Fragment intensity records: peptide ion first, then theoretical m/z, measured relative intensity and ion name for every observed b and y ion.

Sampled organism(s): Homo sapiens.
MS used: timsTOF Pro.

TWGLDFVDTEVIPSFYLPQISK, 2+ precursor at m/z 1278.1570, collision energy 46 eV
345.156	70	b3
347.229	10	y3
458.240	9	b4
572.340	100	y5
573.267	46	b5
685.424	76	y6
720.335	70	b6
848.488	9	y7
1164.521	26	b10
1179.641	60	y10
1263.589	69	b11
1376.673	46	b12

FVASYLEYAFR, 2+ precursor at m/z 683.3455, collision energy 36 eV
247.144	71	b2
322.187	85	y2
393.224	52	y3
405.213	86	b4
556.288	68	y4
685.330	100	y5
798.414	73	y6
961.478	48	y7
1048.510	33	y8
1119.547	97	y9
1218.615	38	y10

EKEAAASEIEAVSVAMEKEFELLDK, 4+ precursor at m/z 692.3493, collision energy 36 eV
344.169	100	b7++
375.224	66	y3
387.187	44	b3
408.690	72	b8++
488.308	47	y4
617.350	19	y5
676.842	63	y11++
687.331	58	b7
764.419	61	y6
816.373	36	b8
819.426	61	y14++
893.461	17	y7
919.466	75	y16++
929.457	31	b9
1040.530	37	y18++
1058.500	60	b10
1129.537	32	b11
1281.640	48	y10

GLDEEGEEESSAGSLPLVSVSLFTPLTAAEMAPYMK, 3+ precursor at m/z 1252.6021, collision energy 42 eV
278.153	43	y2
415.182	6	b4
538.269	100	y4
544.225	44	b5
609.307	21	y5
661.828	64	y12++
730.289	40	b7
740.347	38	y6
785.886	67	y14++
859.332	43	b8
869.390	13	y7
885.944	47	y16++
935.478	71	y17++
940.427	40	y8
1011.464	14	y9
1075.406	26	b10
1162.438	31	b11
1233.475	32	b12
1290.497	24	b13
1297.684	41	y25++
1322.648	29	y12
1377.529	13	b14
1423.696	36	y13
1490.613	31	b15
1570.764	43	y14

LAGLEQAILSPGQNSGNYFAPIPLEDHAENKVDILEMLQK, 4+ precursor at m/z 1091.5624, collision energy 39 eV
355.234	79	b4
612.335	58	b6
683.372	59	b7
796.456	52	b8
834.443	50	y14++
909.540	56	b9
996.572	54	b10
1061.546	100	y18++
1088.602	28	y9
1166.615	77	y20++
1202.133	67	y21++
1275.667	52	y22++
1442.731	67	y25++